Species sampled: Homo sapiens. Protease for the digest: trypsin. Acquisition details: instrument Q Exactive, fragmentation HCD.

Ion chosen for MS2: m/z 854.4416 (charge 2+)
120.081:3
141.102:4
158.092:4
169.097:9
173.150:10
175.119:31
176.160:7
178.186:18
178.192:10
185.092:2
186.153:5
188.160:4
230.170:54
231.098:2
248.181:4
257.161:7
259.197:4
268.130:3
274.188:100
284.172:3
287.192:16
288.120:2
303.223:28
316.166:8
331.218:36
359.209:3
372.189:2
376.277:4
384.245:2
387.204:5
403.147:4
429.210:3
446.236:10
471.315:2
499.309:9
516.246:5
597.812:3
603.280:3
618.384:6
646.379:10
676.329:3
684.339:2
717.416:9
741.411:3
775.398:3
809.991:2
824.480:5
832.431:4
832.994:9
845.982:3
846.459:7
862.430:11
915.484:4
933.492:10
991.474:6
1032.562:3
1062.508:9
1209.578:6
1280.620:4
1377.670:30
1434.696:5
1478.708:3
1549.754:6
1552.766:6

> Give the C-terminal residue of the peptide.
Arginine [R].

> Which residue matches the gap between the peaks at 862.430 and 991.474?
Difference 129.044, in line with glutamate (E) (residue mass 129.043).

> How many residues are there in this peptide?
It has 14 residues.

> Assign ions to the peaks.
175.119	y(1) +R
274.188	y(2) +V
446.236	y(4) +GD
676.329	y(6) +TE
775.398	y(7) +V
862.430	y(8) +S
991.474	y(9) +E
1062.508	y(10) +A
1209.578	y(11) +F
1280.620	y(12) +A
1377.670	y(13) +P
331.218	b(1) +[TMT6plex]-T
499.309	b(3) +PA
646.379	b(4) +F
717.416	b(5) +A
846.459	b(6) +E
933.492	b(7) +S
1032.562	b(8) +V
1434.696	b(12)
158.092	y(1)-NH3
257.161	y(2)-NH3
372.189	y(3)-NH3
429.210	y(4)-NH3
915.484	b(7)-H2O
303.223	a(1)
471.315	a(3)
618.384	a(4)
141.102	int(PA-CO)
169.097	int(PA)
231.098	int(TE)
288.120	int(AES)
316.166	int(PAF)
387.204	int(PAFA)
403.147	int(TEGD)
516.246	int(PAFAE)
603.280	int(PAFAES)
120.081	imm. F
230.170	whole tag

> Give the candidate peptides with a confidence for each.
{"[TMT6plex]-TPAFAESVTEGDVR": 0.99}

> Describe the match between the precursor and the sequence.
Computed m/z 854.4412, giving +0.5 ppm error.

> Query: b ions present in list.
b1, b3, b4, b5, b6, b7, b8 and b12.

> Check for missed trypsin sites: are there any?
None were missed.

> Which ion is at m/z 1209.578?
m/z: 1209.578 | Ion: y(11) | Description: the last 11 residues (FAESVTEGDVR), charge 1+